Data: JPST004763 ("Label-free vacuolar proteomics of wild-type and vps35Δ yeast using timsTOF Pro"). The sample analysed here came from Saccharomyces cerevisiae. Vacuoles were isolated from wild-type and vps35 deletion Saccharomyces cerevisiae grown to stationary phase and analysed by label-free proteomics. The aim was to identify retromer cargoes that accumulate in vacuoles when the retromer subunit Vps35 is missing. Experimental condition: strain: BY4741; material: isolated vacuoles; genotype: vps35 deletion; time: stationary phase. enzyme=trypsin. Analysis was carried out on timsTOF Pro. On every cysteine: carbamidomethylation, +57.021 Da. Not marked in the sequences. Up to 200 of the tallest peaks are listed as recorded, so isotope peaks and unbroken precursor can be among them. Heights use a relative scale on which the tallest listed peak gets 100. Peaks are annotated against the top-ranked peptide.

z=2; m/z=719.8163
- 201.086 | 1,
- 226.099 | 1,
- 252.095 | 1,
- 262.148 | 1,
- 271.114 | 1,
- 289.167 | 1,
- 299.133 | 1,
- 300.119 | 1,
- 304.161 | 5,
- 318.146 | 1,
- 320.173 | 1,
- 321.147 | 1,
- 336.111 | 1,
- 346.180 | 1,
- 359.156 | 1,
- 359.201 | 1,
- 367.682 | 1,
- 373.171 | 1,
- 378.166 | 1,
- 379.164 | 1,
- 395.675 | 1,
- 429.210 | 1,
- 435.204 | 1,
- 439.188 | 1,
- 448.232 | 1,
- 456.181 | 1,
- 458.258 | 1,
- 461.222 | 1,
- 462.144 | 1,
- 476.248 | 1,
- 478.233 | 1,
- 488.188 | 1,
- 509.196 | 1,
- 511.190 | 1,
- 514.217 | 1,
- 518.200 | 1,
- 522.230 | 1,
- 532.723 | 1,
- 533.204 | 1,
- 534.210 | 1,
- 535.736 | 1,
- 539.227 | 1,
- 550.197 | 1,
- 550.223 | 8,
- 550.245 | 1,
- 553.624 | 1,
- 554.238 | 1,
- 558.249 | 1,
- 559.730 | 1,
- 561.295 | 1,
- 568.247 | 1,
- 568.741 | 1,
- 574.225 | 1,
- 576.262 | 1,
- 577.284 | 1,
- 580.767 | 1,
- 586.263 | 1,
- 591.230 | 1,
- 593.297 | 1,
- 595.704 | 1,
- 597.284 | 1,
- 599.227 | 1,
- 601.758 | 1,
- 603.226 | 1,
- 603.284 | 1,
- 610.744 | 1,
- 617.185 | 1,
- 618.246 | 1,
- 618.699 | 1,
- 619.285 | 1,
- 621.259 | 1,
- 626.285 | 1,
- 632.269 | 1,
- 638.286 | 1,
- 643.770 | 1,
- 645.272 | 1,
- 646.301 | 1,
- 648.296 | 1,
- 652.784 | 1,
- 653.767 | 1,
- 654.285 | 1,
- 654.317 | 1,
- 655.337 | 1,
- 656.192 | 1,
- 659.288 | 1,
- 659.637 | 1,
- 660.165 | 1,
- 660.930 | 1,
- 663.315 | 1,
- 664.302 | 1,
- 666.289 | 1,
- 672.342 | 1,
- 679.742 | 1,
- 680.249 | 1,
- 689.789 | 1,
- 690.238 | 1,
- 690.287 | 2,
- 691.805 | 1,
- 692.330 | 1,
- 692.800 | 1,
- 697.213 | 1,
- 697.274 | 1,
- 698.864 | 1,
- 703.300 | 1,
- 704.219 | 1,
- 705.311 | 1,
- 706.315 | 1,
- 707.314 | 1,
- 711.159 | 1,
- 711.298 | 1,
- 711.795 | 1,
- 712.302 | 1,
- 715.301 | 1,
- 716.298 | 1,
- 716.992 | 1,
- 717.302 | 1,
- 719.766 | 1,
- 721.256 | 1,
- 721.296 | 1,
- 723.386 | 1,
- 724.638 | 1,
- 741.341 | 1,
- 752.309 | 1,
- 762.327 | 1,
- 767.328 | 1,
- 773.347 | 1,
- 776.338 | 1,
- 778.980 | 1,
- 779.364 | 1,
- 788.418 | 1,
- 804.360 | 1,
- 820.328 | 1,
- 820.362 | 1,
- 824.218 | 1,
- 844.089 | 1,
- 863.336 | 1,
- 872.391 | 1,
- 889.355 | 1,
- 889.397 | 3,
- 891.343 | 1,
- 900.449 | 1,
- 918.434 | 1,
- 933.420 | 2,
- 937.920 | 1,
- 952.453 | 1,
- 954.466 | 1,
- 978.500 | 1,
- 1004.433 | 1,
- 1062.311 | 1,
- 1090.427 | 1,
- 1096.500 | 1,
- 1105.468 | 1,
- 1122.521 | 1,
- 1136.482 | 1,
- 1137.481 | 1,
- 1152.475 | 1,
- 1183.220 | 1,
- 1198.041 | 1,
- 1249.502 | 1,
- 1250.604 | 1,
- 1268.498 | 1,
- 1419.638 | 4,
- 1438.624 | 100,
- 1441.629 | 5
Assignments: y2 304.161, y5 663.315, y7 889.397, y8 1004.433, b2 320.173, b3 435.204, b4 550.223, b9++ 568.247, y7-NH3 872.391, b4-NH3 533.204, b7-H2O 889.355, b9-NH3++ 559.730, a4 522.230, parent-NH3++ 711.298, parent 1438.624, b4-NH3 isotope 534.210
Peptide call: RYDDPEMIDER (possible)